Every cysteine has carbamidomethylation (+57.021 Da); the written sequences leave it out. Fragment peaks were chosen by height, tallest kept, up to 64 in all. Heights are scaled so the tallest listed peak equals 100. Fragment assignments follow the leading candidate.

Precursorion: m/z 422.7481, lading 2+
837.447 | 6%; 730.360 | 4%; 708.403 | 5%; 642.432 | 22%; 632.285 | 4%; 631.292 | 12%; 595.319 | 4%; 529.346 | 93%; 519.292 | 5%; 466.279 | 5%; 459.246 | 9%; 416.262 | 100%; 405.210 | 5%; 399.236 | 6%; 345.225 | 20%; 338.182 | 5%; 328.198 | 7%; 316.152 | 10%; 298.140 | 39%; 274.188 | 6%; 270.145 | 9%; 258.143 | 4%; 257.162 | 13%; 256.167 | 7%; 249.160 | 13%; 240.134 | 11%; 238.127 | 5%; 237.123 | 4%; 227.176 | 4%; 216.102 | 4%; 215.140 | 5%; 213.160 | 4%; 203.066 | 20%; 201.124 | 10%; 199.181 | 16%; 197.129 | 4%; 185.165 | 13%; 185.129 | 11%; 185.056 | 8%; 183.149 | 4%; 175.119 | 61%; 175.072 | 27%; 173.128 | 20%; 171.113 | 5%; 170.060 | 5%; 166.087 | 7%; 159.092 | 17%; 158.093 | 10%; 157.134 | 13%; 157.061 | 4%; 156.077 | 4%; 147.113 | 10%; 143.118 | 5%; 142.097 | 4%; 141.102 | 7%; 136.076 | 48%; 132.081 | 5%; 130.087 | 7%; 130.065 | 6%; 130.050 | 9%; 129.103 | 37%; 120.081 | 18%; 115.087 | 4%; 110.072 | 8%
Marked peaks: 175.12 [y1], 274.19 [y2], 345.23 [y3], 416.26 [y4], 529.35 [y5], 642.43 [y6], 203.07 [b2], 316.15 [b3], 158.09 [y1-NH3], 257.16 [y2-NH3], 328.20 [y3-NH3], 399.24 [y4-NH3], 185.06 [b2-H2O], 298.14 [b3-H2O], 175.07 [a2], 143.12 [internal AV-CO], 157.13 [internal LA-CO], 171.11 [internal AV], 173.13 [internal SL-CO], 185.13 [internal LA], 199.18 [internal LL-CO], 201.12 [internal SL], 227.18 [internal LL], 256.17 [internal LAA]
Peptide: DSLLAAVR
Chance of being right: 99%
Lower-ranked matches: none in contention
Modified residues: none | Elemental formula: C36H65N11O12 | Monoisotopic mass: 843.4814 Da | Error: +0.3 ppm | Cleavages seen: 6 of 7 | Order not fixed by the main ion series: D1-S2

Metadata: Protease for the digest: trypsin. Acquired on Q Exactive.